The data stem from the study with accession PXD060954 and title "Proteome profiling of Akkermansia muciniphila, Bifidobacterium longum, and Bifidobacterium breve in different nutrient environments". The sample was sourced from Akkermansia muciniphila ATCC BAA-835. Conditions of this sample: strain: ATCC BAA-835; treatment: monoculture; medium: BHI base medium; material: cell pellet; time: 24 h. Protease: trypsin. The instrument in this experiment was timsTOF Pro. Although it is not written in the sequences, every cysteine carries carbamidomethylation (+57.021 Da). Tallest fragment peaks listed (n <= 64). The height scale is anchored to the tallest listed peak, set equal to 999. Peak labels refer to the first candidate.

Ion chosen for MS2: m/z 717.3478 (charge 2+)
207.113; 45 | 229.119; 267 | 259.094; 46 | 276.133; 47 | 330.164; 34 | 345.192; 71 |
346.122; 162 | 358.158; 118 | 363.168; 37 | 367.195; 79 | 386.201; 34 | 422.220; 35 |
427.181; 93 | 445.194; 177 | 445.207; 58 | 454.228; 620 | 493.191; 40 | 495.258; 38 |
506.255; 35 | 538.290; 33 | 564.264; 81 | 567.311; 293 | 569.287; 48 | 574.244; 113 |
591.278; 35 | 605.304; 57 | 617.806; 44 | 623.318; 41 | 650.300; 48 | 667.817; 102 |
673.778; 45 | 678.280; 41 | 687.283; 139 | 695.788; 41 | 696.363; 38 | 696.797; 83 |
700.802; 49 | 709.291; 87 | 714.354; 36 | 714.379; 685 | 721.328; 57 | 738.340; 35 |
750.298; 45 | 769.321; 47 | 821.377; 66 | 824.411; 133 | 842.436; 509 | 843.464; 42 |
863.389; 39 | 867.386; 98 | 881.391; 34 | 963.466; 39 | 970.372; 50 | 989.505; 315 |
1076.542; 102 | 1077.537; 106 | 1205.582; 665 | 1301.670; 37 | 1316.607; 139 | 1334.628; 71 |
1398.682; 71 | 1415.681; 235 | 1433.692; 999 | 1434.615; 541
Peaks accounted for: 229.119 b2; 259.094 int EE; 276.133 int FQ; 330.164 a3; 346.122 int EES; 358.158 b3; 363.168 int SFQ; 367.195 y3; 427.181 b4-H2O; 445.194 b4; 454.228 y4; 493.191 int EESF; 495.258 y8 2+; 567.311 y5; 574.244 b5-H2O; 667.817 y11 2+; 696.363 y6-H2O; 714.379 y6; 842.436 y7; 867.386 b7; 989.505 y8; 1076.542 y9; 1077.537 y9 isotope; 1205.582 y10; 1316.607 y11-H2O; 1334.628 y11; 1433.692 prec
Ranked matches:
1) VEESFQFLSYGK (0.99)
Mods: none | Formula: C67H96N14O21 | Monoisotopic mass: 1432.6874 Da | Error: -4.5 ppm | Bond coverage: 9 of 11 | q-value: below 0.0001 | Source protein: Alpha-2-macroglobulin domain protein (Amuc_1565, B2ULJ9) | Precursor neutral mass: 1432.681 Da | Order not shown by the fragments: Y10-K12